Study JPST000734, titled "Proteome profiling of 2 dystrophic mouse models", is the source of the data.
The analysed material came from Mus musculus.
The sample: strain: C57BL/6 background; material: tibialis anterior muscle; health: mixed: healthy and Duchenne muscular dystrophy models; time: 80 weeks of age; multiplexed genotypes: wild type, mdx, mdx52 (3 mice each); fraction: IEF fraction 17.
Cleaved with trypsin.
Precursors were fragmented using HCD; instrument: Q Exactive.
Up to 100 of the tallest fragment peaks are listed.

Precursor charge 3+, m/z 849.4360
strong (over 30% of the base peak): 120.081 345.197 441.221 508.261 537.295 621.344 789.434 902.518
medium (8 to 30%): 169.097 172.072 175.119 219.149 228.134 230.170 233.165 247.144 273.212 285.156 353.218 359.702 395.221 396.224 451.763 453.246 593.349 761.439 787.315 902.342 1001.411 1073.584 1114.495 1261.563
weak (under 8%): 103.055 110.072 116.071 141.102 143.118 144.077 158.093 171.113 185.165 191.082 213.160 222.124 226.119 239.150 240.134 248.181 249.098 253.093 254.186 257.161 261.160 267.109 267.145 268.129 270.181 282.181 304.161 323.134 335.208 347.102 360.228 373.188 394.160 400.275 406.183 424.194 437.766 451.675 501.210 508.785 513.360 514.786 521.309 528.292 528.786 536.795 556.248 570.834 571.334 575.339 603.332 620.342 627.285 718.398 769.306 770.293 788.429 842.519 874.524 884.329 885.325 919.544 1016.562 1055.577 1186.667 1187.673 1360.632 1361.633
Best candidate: (tmt)-N(deam)YLPAINGIVFLVDC(cam)ADHER (99%)
Modified residues: a TMT 6/10/11-plex tag on the N-terminus, deamidation on N1 and carbamidomethylation on C15
Molecular formula: C111[13C]4H177N28[15N]O34S
Calculated mass: 2545.2838 Da
Cleavages seen: 19 of 19
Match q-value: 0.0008
Source protein: Small COPII coat GTPase SAR1B (Sar1b, Q9CQC9)
Organism: Mus musculus
Residues the ladder does not order: none
Peak labels: 110.07 [immonium H] | 120.08 [immonium F] | 141.10 [int PA-CO] | 143.12 [int GI-CO] | 144.08 [int NG-CO] | 158.09 [y1-NH3] | 169.10 [int PA] | 171.11 [int GI] | 172.07 [int NG] | 175.12 [y1] | 185.17 [int IV-CO] | 213.16 [int IV] | 219.15 [int VF-CO] | 228.13 [int IN] | 230.17 [intact tag] | 233.17 [int FL-CO] | 247.14 [int VF] | 249.10 [int HE-H2O] | 253.09 [int DH] | 261.16 [int FL] | 267.11 [int HE] | 270.18 [int GIV] | 282.18 [int LPA] | 285.16 [int ING] | 304.16 [y2] | 345.20 [b1] | 347.10 [int DC(cam)A] | 360.23 [int IVF] | 394.16 [y6^2+] | 396.22 [int PAIN] | 424.19 [y3-NH3] | 441.22 [y3] | 451.68 [y7^2+] | 453.25 [int PAING] | 501.21 [y8^2+] | 508.26 [b2] | 556.25 [y4] | 593.35 [a3] | 603.33 [b3-H2O] | 621.34 [b3] | 627.29 [y5] | 718.40 [b4] | 761.44 [a5] | 769.31 [y6-H2O] | 770.29 [y6-NH3] | 787.32 [y6] | 789.43 [b5] | 874.52 [a6] | 884.33 [y7-H2O] | 902.34 [y7] | 902.52 [b6] | 1001.41 [y8] | 1016.56 [b7] | 1055.58 [b8-H2O] | 1073.58 [b8] | 1114.50 [y9] | 1186.67 [b9] | 1187.67 [b9 iso1] | 1261.56 [y10] | 1360.63 [y11] | 1361.63 [y11 iso1]